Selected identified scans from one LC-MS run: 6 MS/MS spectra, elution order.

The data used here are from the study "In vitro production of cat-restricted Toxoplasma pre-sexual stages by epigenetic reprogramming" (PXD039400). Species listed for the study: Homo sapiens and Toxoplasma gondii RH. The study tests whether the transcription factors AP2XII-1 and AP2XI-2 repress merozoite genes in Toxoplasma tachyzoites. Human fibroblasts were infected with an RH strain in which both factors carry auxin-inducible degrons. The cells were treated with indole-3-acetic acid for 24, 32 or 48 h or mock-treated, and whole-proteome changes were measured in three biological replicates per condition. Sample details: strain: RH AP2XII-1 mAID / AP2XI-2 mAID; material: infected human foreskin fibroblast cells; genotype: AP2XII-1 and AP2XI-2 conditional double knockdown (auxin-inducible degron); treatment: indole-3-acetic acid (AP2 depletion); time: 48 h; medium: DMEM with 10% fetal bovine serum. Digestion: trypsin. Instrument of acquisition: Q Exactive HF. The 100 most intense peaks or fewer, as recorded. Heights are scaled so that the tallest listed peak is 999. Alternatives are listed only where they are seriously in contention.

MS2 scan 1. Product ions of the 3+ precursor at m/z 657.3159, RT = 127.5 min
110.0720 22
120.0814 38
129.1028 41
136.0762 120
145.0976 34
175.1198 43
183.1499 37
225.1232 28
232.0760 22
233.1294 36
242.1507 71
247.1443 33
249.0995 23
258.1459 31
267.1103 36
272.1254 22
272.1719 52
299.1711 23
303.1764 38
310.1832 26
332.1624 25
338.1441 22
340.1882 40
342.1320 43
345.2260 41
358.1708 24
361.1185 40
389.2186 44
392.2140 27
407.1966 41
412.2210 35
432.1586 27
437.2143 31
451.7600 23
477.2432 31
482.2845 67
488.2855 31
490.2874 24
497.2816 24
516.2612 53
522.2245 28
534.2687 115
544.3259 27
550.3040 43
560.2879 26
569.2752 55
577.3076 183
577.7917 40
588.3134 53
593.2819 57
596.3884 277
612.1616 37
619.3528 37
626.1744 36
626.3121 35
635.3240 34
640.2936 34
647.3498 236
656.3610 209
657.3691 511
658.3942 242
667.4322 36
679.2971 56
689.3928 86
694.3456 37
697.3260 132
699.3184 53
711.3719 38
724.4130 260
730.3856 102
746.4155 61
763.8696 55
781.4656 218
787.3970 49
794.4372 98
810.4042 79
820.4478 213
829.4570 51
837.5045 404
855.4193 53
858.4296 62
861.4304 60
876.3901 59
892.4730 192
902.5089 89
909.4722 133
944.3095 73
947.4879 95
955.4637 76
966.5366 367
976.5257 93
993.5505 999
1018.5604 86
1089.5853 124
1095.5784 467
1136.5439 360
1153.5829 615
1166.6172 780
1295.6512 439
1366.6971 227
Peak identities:
* 1166.6172 = y10
* 1095.5784 = y9
* 1295.6512 = y11
* 837.5045 = y7
* 966.5366 = y8
* 724.4130 = y6
* 1366.6971 = y12
* 482.2845 = y4
* 763.8696 = y13^2
* 175.1198 = y1
* 345.2260 = y3
* 361.1185 = internal C[+57.0215]AE
* 233.1294 = y4-NH3^2
* 145.0976 = a2
* 432.1586 = internal DGVC[+57.0215]
* 272.1254 = internal DGV
* 110.0720 = immonium H
Plausible peptides:
- TADGVC[+57.0215]AEAEELELHAVR: 99%
Precursor error: +2.4 ppm

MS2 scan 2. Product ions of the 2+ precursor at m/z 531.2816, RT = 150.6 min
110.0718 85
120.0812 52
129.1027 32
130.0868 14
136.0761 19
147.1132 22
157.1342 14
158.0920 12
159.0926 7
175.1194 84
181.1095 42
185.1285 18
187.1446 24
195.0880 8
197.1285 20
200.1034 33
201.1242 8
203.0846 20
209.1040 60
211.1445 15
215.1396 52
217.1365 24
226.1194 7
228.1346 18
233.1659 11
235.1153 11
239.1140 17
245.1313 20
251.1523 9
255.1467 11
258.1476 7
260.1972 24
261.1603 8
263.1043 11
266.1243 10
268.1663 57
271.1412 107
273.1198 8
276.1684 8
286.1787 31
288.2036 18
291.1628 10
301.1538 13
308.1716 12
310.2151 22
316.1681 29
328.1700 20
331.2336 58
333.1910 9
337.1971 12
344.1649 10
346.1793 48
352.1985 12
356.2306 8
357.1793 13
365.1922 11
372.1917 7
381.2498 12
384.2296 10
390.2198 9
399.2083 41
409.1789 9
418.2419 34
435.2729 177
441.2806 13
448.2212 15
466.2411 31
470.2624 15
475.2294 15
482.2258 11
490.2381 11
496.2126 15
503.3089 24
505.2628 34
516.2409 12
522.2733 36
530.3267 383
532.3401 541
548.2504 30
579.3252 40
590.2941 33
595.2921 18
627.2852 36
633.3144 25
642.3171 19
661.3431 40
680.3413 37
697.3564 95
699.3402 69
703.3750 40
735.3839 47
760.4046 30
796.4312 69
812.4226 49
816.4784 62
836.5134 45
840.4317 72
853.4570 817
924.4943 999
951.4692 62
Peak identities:
* 924.4943 = y8
* 853.4570 = y7
* 435.2729 = y3
* 697.3564 = y5
* 110.0718 = immonium H
* 175.1194 = y1
* 796.4312 = y6
* 209.1040 = b2
* 120.0812 = immonium F
* 181.1095 = a2
* 680.3413 = y5-NH3
* 627.2852 = b6
* 522.2733 = precursor-H2O^2
* 418.2419 = y3-NH3
* 288.2036 = y2
* 228.1346 = internal AGV
* 337.1971 = a4
* 158.0920 = y1-NH3
* 365.1922 = b4
* 263.1043 = internal FD
* 233.1659 = internal FL-CO
* 266.1243 = b3
* 261.1603 = internal FL
Plausible peptides:
- HAGVFDFLR: 99%
Precursor error: +3.0 ppm

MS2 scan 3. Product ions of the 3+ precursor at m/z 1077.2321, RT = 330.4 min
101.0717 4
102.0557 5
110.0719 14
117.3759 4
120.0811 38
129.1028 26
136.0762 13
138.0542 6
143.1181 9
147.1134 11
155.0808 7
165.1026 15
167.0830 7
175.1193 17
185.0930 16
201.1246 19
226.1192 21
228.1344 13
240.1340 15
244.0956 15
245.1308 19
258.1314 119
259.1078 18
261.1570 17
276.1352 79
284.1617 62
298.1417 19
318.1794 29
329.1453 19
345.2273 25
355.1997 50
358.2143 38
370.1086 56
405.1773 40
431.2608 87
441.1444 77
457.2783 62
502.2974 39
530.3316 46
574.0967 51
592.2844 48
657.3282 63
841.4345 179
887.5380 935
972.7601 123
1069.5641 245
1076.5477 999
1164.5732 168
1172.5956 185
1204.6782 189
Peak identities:
* 887.5380 = y8
* 1204.6782 = y11
* 431.2608 = y4
* 276.1352 = b2
* 530.3316 = y5
* 405.1773 = b3
* 120.0811 = immonium F
* 358.2143 = internal PFL
* 318.1794 = y3
* 129.1028 = y1-H2O
* 245.1308 = internal PF
* 329.1453 = internal QEA
* 201.1246 = internal LS
* 259.1078 = b2-NH3
* 261.1570 = y2
* 110.0719 = immonium H
* 147.1134 = y1
* 102.0557 = immonium E
* 101.0717 = immonium Q
Plausible peptides:
- FQEAKEELSHLLETQELAM[+15.9949]VPFLVLGNK: 90%
Precursor error: +0.1 ppm

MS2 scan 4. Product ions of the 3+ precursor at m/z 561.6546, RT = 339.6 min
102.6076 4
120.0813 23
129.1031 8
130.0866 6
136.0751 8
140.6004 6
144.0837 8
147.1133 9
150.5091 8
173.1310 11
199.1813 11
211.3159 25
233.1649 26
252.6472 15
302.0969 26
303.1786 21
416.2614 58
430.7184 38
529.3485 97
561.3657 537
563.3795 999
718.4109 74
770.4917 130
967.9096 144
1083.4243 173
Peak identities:
* 770.4917 = y7
* 529.3485 = y5
* 416.2614 = y4
* 302.0969 = b3
* 303.1786 = y3
Plausible peptides:
- GDEVQVATLLQLLAGR: 90%
Precursor error: +3.4 ppm

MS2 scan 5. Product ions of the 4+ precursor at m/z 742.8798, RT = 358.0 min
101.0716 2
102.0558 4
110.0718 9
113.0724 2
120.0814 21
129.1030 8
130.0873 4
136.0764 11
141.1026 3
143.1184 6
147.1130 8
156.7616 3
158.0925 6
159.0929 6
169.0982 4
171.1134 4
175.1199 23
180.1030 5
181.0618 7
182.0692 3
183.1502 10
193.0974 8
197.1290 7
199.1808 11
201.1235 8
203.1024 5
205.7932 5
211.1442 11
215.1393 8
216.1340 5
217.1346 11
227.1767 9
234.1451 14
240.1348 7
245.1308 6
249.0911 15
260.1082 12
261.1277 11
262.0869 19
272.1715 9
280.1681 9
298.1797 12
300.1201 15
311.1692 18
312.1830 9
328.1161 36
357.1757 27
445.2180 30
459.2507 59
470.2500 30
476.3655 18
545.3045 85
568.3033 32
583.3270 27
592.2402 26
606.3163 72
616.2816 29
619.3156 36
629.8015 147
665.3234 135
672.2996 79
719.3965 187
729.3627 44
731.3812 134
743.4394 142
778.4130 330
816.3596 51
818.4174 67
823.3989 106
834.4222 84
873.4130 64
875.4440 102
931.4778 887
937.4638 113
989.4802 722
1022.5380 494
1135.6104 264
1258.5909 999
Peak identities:
* 1258.5909 = y10
* 931.4778 = y7
* 1022.5380 = b9
* 778.4130 = b7
* 1135.6104 = b10
* 719.3965 = y5
* 629.8015 = y10^2
* 665.3234 = b6
* 834.4222 = y6
* 606.3163 = y4
* 459.2507 = y3
* 328.1161 = internal PDD
* 568.3033 = b10^2
* 175.1199 = y1
* 120.0814 = immonium F
* 311.1692 = y7^3
* 249.0911 = internal M[+15.9949]T
* 199.1808 = internal LI-CO
* 261.1277 = internal IM[+15.9949]
* 211.1442 = internal LP
* 217.1346 = internal PF-CO
* 183.1502 = internal LP-CO
* 110.0718 = immonium H
* 227.1767 = internal LI
* 312.1830 = y2
* 215.1393 = internal TL
* 197.1290 = internal TL-H2O
* 245.1308 = internal PF
* 143.1184 = a2
* 158.0925 = y1-NH3
* 203.1024 = internal TT
* 171.1134 = b2
* 102.0558 = immonium E
Plausible peptides:
- GIDIHELPFLIM[+15.9949]TTLPDDPDLFFHR: 90%
Precursor error: +2.0 ppm

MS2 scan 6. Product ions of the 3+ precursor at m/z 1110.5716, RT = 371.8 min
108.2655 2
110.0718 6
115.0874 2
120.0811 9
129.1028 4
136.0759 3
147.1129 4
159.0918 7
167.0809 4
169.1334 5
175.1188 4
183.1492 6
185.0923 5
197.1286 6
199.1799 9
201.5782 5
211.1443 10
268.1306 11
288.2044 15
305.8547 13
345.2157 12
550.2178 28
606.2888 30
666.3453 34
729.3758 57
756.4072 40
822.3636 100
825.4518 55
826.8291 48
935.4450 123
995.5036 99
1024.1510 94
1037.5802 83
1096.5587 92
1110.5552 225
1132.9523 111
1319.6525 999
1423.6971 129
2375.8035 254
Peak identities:
* 1319.6525 = y12
* 935.4450 = y8
* 822.3636 = y7
* 1096.5587 = b9
* 756.4072 = b6
* 666.3453 = internal PKDPLD
* 606.2888 = y5
* 345.2157 = y3
* 211.1443 = internal LP
* 120.0811 = immonium F
* 199.1799 = a2
* 159.0918 = immonium W
* 183.1492 = internal LP-CO
* 185.0923 = internal PS
* 167.0809 = internal PS-H2O
* 129.1028 = y1-H2O
* 147.1129 = y1
Plausible peptides:
- ILWDDLPKDPLDITDFLPSSLLSETC[+57.0215]PTK: 90%
Precursor error: +4.2 ppm